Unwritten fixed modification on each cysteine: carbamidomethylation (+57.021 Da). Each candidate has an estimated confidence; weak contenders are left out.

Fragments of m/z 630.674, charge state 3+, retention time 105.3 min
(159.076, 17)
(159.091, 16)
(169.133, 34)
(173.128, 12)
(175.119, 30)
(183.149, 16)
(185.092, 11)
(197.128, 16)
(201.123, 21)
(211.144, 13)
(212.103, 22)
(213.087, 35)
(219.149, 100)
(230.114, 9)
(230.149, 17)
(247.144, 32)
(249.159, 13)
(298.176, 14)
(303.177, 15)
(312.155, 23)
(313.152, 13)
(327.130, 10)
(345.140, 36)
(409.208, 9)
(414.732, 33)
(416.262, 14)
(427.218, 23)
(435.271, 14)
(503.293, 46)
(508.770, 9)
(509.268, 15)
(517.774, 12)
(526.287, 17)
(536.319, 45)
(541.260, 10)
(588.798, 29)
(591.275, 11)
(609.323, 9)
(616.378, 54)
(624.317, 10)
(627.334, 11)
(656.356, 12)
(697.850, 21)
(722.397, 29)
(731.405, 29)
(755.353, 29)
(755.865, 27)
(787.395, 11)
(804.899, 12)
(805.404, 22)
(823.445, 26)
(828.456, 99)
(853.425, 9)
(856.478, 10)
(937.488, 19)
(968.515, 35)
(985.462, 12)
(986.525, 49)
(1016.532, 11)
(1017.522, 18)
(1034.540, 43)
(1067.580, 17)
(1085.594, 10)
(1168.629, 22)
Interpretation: FVSAADITVGTPDISLAGR [90%]
Modified residues: none; Calculated mass: 1888.9894 Da; Matched intensity: 57%
Identified fragments:
175.119: y(1) +R
303.177: y(3) +AG
416.262: y(4) +L
503.293: y(5) +S
616.378: y(6) +I
731.405: y(7) +D
828.456: y(8) +P
414.732: y(8)^2
986.525: y(10) +GT
1085.594: y(11) +V
247.144: b(2) +FV
591.275: b(6)
805.404: b(8) +IT
968.515: y(10)-H2O
1067.580: y(11)-H2O
1168.629: y(12)-H2O
787.395: b(8)-H2O
219.149: a(2)
159.076: internal SA
173.128: internal TV-CO
185.092: internal PD-CO
201.123: internal TV
212.103: internal SAA-H2O
213.087: internal PD
230.114: internal SAA
345.140: internal SAAD
427.218: internal TPDI
526.287: internal PDISL

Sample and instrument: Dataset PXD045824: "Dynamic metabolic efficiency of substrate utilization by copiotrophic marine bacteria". Organisms in this study: Alteromonas macleodii and Ruegeria pomeroyi DSS-3. Experimental condition: strain: DSS-3; material: cells; medium: acetate. The peptides result from digestion with trypsin. MS instrument: Orbitrap Fusion.